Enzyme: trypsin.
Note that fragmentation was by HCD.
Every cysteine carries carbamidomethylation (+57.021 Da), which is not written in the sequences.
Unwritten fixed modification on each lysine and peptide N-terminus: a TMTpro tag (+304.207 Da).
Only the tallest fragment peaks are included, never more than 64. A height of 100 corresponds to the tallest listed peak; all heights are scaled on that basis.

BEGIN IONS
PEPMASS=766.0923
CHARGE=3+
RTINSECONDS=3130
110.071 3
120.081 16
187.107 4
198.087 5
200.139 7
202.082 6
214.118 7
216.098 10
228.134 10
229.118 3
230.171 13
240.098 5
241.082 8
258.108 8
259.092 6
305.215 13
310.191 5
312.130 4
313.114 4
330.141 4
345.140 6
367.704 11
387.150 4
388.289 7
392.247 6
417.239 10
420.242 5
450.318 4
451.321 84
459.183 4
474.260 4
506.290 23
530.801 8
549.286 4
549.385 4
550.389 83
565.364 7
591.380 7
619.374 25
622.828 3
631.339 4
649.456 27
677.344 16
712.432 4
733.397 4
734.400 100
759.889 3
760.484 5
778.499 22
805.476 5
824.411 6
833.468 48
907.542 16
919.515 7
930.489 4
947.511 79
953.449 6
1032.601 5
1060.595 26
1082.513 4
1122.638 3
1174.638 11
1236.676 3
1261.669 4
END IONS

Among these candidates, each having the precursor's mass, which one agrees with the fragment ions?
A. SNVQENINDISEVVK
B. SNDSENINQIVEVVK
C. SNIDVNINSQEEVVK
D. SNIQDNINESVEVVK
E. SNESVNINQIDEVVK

C, sequence SNIDVNINSQEEVVK. Matches among the b and y ions: 6 for A, 6 for B, 16 for C, 7 for D and 6 for E.

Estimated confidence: 0.99
Peak identities:
* 451.321 = y1
* 550.389 = y2
* 649.456 = y3
* 778.499 = y4
* 907.542 = y5
* 1122.638 = y7
* 1236.676 = y8
* 392.247 = b1
* 506.290 = b2
* 619.374 = b3
* 734.400 = b4
* 833.468 = b5
* 947.511 = b6
* 1060.595 = b7
* 1174.638 = b8
* 1261.669 = b9
* 760.484 = y4-H2O
* 930.489 = b6-NH3
* 591.380 = a3
* 805.476 = a5
* 919.515 = a6
* 1032.601 = a7
* 198.087 = int(SQ-H2O)
* 200.139 = int(NI-CO)
* 202.082 = int(NS)
* 214.118 = int(VN)
* 216.098 = int(SQ)
* 228.134 = int(NI)
* 229.118 = int(ID)
* 240.098 = int(QE-H2O)
* 241.082 = int(EE-H2O)
* 258.108 = int(QE)
* 259.092 = int(EE)
* 312.130 = int(NSQ-H2O)
* 330.141 = int(NSQ)
* 345.140 = int(SQE)
* 387.150 = int(QEE)
* 459.183 = int(NSQE)
* 305.215 = whole tag
Likely also present: DEQFEQCVQNFNK (3+, m/z 765.38): b2 549.286, y2 565.364, b3 677.344, y3 712.432, b4 824.411, b5 953.449